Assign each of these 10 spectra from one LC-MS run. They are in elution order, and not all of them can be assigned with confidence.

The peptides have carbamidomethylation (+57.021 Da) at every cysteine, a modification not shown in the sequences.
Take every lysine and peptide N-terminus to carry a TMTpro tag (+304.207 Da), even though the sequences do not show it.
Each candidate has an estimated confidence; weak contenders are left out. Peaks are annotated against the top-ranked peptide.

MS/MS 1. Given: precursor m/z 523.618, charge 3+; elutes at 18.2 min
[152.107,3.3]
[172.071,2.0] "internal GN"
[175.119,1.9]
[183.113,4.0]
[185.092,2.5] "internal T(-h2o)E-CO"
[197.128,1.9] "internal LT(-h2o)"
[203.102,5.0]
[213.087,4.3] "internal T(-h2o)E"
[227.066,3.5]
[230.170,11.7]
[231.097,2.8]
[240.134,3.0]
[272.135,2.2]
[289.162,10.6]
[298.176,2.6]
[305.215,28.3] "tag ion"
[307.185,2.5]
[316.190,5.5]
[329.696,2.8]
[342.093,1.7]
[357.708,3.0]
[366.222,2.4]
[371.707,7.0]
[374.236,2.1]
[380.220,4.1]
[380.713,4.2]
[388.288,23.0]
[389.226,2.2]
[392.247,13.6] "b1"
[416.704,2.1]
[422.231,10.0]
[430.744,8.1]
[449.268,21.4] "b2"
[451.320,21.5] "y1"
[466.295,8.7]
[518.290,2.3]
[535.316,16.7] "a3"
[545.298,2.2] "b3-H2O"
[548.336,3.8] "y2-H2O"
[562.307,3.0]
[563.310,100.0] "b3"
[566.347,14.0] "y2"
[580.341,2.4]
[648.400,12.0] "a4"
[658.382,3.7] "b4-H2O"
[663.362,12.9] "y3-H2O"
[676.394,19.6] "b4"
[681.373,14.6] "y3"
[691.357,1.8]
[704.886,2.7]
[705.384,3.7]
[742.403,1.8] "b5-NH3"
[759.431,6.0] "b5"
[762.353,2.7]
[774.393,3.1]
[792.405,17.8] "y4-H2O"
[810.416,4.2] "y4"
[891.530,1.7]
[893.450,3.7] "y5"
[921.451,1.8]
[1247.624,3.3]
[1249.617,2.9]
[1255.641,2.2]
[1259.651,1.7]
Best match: SGNLT(-h2o)EDDK
Confidence: good
Formula: C54[13C]14H111N13[15N]4O24
Theoretical neutral mass: 1567.8339 Da
Cleavages seen: 8 of 8

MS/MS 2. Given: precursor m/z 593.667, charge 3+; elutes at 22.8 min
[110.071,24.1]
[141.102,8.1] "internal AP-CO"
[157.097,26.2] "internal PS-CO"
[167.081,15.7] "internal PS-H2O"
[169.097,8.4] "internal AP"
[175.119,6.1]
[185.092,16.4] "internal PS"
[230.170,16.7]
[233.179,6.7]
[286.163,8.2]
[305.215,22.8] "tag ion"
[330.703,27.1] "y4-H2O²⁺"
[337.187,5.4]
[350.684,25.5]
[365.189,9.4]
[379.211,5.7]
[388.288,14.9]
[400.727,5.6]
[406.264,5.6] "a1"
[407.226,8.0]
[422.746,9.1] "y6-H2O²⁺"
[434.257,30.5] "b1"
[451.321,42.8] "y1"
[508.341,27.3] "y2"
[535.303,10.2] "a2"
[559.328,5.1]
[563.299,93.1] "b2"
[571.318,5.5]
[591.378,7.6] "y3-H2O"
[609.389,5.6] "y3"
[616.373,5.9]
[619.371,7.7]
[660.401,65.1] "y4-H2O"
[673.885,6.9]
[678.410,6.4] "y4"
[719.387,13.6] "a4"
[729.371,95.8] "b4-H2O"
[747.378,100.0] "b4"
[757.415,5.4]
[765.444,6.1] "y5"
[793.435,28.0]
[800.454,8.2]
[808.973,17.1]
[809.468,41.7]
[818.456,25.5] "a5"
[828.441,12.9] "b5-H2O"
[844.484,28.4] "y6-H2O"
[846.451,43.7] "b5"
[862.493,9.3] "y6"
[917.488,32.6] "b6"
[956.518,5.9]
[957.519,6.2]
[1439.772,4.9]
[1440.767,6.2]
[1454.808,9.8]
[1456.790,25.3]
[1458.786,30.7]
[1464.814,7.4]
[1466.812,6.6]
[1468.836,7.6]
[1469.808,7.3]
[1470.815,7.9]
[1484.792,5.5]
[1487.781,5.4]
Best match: EEPSVAPSS(-h2o)TGK
Confidence: tentative
Lower-ranked matches: EEPSVAPSST(-h2o)GK [speculative]; EEPSVAPS(-h2o)STGK [speculative]

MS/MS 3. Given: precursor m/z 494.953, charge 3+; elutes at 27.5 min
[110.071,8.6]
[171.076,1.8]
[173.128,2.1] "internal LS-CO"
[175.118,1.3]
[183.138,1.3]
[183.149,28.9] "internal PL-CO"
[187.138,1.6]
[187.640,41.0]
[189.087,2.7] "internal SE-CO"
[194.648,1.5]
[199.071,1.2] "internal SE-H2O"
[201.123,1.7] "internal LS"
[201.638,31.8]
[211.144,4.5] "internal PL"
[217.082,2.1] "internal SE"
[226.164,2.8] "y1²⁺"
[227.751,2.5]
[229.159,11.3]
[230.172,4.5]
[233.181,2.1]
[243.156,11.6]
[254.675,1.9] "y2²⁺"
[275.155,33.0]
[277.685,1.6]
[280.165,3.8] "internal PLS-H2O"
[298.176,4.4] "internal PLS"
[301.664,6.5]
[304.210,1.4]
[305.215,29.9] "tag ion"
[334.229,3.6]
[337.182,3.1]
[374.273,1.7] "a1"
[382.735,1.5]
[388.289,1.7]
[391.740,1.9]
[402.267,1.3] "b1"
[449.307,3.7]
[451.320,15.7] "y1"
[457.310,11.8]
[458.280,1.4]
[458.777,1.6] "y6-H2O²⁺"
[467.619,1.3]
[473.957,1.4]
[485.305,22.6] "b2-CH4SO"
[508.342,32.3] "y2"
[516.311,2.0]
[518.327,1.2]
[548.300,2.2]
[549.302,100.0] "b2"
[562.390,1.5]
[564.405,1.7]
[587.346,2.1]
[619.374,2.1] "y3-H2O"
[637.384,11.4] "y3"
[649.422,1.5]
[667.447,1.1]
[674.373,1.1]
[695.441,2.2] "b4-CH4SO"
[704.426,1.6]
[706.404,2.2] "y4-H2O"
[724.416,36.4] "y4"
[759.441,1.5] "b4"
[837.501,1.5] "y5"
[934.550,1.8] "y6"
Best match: PM(ox)PLSEGK
Confidence: firm
Formula: C53[13C]14H113N11[15N]4O19S
Theoretical neutral mass: 1481.8409 Da
Cleavages seen: 7 of 7
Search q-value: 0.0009

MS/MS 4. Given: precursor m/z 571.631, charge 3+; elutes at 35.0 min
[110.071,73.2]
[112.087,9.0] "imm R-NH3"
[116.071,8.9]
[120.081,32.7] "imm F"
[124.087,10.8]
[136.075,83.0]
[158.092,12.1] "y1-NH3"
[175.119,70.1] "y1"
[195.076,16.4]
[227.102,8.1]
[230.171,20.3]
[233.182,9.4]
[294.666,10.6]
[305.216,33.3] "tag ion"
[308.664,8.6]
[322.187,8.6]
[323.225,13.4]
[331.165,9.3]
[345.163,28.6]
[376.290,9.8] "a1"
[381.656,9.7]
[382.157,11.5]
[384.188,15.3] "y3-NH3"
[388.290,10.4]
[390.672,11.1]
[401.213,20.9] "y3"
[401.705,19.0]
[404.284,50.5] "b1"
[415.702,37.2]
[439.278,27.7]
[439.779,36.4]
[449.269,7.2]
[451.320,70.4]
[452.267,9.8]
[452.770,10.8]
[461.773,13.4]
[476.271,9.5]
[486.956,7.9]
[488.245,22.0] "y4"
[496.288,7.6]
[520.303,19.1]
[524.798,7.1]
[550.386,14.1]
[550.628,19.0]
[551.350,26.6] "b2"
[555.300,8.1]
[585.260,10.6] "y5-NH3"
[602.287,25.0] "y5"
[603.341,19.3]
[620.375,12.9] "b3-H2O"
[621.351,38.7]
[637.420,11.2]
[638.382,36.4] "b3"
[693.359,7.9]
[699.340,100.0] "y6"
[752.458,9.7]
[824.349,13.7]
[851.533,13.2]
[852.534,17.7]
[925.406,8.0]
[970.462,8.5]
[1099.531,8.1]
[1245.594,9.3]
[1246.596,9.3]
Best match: VFSLM(ox)DPNSPER picked at isotope +1
Confidence: good
Formula: C68[13C]7H119N17[15N]2O24S
Theoretical neutral mass: 1710.8572 Da
Cleavages seen: 8 of 11
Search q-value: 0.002

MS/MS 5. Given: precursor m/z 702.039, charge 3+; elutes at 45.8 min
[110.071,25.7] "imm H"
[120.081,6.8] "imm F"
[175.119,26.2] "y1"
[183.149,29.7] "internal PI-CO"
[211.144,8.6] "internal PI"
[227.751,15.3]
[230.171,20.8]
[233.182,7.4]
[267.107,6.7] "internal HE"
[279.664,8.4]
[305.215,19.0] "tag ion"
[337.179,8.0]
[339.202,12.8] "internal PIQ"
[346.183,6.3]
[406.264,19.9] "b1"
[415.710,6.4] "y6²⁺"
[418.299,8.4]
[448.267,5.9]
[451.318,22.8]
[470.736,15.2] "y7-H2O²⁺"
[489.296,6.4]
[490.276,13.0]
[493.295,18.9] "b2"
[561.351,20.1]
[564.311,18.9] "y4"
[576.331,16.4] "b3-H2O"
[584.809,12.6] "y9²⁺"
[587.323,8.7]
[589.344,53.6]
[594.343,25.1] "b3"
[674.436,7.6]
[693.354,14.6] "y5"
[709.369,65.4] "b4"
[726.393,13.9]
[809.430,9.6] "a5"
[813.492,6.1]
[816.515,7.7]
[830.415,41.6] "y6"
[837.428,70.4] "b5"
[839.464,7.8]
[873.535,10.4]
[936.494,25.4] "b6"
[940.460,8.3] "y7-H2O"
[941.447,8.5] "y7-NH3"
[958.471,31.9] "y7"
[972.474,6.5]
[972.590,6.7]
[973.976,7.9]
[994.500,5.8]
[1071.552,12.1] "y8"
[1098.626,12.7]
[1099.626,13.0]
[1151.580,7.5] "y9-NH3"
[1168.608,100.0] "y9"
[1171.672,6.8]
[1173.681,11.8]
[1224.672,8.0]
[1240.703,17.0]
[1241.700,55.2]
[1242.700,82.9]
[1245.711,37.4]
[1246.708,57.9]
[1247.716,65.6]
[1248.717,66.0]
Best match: TSTDQVPIQHELFER
Confidence: firm
Formula: C86[13C]7H147N23[15N]2O30
Theoretical neutral mass: 2103.0921 Da
Cleavages seen: 12 of 14
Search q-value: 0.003
Peptide ends: one end was not made by the enzyme

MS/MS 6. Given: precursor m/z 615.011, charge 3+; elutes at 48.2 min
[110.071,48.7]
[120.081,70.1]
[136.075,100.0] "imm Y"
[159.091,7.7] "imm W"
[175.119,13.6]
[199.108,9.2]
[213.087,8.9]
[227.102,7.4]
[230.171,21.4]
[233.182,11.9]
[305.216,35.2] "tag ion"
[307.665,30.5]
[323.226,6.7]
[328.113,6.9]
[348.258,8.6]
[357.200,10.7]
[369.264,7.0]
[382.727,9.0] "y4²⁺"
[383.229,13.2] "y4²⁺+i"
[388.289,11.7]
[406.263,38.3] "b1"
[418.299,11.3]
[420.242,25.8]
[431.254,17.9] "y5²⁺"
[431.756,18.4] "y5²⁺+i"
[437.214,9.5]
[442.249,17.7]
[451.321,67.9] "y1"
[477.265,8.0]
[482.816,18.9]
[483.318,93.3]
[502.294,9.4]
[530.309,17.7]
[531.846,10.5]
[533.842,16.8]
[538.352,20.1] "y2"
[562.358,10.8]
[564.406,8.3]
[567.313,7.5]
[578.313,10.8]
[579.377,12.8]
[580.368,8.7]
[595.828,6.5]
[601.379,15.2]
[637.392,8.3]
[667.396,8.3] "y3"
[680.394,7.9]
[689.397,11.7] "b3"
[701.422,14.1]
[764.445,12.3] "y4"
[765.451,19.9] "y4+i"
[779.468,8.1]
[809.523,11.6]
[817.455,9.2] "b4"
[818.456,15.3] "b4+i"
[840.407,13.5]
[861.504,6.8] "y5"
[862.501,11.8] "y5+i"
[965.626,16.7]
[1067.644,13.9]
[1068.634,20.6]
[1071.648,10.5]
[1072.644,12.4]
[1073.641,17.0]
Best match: TPWQYPPESK picked at isotope +2
Confidence: firm
Formula: C74[13C]14H131N15[15N]4O23
Theoretical neutral mass: 1840.0016 Da
Cleavages seen: 8 of 9
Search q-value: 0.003

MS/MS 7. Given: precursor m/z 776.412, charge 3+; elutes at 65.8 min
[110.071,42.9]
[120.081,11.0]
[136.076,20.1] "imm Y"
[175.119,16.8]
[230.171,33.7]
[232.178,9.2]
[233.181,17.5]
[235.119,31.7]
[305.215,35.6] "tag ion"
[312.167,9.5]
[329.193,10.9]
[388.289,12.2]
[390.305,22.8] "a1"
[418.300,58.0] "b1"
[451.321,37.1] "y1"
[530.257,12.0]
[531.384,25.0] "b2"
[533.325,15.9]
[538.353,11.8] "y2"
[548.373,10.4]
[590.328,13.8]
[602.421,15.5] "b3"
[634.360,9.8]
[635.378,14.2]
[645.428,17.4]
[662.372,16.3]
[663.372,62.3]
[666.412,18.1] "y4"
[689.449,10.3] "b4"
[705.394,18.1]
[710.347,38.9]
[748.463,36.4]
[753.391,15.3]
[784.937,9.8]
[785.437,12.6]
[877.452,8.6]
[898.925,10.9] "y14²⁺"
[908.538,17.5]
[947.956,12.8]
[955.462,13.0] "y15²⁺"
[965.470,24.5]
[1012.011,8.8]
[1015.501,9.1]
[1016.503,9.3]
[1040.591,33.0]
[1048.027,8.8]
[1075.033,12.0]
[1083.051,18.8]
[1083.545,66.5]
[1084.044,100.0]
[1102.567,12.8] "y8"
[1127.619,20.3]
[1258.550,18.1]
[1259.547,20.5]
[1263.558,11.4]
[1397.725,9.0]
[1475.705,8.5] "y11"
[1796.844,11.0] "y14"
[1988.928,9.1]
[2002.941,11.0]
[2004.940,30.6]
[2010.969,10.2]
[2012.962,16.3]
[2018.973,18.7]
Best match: LIASYCNVGDIEGASK and a sodium ion in place of a proton (+21.982 Da), position not fixed by the fragments
Confidence: good

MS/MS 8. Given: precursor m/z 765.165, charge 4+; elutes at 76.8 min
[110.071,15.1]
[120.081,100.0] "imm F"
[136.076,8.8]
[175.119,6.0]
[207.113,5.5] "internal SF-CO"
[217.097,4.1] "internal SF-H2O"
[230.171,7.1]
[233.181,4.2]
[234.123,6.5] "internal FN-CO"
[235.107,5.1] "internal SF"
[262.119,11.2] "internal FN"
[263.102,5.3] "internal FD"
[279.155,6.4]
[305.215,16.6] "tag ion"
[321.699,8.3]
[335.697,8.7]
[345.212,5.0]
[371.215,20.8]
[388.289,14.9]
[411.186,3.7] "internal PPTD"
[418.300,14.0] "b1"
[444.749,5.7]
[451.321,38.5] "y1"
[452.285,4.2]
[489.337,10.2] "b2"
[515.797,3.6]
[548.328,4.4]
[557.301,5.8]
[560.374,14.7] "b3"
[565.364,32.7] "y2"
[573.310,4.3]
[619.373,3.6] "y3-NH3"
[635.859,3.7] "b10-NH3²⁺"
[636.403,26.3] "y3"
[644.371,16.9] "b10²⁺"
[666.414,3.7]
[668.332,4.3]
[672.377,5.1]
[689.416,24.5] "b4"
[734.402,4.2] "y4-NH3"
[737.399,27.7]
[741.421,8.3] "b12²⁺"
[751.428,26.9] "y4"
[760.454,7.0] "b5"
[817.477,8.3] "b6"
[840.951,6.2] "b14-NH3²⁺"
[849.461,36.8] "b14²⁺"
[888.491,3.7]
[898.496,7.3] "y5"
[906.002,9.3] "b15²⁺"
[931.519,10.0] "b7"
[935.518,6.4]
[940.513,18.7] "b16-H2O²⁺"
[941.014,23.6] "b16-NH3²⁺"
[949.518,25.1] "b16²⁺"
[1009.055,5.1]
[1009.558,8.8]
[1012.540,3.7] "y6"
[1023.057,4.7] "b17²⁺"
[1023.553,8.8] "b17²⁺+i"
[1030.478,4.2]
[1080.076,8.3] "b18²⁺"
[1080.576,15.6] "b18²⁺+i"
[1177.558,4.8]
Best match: LAAEAGNVTRPPTDLSFNFDANK picked at isotope +1
Confidence: firm
Formula: C123[13C]14H216N32[15N]4O42
Theoretical neutral mass: 3055.6224 Da
Cleavages seen: 18 of 22
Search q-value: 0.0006

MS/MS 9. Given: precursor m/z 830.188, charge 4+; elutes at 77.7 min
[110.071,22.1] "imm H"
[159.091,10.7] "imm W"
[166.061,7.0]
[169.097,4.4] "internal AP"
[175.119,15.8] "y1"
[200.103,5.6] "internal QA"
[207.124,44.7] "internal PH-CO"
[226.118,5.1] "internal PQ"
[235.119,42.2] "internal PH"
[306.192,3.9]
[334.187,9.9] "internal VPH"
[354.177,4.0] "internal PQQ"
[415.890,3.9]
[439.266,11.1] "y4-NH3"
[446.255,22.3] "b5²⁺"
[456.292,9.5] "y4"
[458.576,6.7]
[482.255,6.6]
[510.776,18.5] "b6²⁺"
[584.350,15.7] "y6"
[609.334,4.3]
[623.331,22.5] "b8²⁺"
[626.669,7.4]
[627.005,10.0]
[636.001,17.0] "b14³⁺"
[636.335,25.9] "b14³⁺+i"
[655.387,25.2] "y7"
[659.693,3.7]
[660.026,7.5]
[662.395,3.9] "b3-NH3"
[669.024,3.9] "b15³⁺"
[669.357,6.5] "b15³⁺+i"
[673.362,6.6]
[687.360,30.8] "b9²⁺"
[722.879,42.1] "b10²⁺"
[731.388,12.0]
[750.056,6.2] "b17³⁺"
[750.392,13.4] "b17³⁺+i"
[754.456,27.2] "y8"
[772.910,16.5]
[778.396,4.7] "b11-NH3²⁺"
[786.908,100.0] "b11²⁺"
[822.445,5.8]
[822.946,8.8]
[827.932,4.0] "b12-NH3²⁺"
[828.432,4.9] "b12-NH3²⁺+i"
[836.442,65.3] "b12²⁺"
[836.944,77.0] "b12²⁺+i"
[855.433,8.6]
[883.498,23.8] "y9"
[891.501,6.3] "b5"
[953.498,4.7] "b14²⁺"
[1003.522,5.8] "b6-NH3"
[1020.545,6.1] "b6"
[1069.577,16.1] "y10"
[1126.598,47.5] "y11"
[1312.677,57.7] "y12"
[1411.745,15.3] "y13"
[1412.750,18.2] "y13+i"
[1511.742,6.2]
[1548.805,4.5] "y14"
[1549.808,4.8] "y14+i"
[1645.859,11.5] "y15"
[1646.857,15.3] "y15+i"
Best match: FRAPDEPQQAQVPHVWGWEVAGAPALR picked at isotope +1
Confidence: firm
Formula: C146[13C]7H227N41[15N]2O40
Theoretical neutral mass: 3315.7226 Da
Cleavages seen: 18 of 26
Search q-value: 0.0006

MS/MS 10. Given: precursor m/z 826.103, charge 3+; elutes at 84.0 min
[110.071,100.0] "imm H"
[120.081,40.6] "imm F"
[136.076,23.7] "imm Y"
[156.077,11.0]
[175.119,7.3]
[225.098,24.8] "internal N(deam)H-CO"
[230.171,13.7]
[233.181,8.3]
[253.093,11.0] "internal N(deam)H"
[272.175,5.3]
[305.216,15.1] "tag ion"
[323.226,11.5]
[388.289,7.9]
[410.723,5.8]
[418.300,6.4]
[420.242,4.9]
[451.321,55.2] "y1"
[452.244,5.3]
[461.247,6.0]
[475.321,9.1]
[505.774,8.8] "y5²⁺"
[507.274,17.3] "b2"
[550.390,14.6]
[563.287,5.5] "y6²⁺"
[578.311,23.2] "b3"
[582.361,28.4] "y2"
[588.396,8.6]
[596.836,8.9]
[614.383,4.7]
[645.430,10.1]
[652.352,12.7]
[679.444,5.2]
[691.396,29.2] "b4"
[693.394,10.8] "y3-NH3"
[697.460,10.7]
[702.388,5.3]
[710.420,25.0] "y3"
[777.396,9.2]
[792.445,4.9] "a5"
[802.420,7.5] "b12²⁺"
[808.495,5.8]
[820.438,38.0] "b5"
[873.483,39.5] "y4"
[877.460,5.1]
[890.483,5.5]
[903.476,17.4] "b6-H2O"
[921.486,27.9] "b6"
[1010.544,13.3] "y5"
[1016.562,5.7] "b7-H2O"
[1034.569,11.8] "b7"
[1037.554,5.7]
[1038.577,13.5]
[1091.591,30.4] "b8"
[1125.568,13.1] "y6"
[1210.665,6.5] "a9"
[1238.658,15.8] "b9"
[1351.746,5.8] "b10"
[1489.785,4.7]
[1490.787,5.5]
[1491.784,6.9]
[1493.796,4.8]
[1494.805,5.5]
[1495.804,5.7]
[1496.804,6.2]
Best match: SDALETLGFLN(deam)HYQMK
Confidence: firm
Formula: C99[13C]14H176N22[15N]4O33S
Theoretical neutral mass: 2475.2965 Da
Cleavages seen: 14 of 15
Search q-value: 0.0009

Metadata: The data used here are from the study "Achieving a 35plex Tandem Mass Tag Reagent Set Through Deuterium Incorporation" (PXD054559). Sample species: Homo sapiens. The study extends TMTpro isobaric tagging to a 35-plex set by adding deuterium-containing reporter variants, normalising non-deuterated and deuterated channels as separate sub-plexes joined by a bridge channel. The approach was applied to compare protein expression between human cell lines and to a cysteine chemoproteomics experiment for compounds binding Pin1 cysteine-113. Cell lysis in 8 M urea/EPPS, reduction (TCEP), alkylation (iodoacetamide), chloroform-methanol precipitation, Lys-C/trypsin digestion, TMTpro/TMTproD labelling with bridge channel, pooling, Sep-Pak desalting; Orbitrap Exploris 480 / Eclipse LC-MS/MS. Experimental condition: material: cells. The enzyme used for digestion was trypsin. Fragment ions were generated by HCD.